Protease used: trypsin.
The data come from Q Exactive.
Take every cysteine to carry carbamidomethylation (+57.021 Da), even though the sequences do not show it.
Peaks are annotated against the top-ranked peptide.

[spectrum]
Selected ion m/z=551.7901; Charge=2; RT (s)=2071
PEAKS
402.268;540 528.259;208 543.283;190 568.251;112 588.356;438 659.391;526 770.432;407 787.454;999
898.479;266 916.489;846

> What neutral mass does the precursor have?
The calculation (m/z − 1.00728) × 2 returns 1101.566 Da.

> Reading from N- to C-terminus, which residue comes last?
K, that is, lysine.

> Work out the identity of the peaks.
402.268 = y4; 588.356 = y5 +W; 659.391 = y6 +A; 787.454 = y7 +Q; 916.489 = y8 +E; 770.432 = y7-NH3; 898.479 = y8-H2O; 543.283 = prec-NH3++

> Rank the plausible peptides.
WEQAWAAIK - 0.99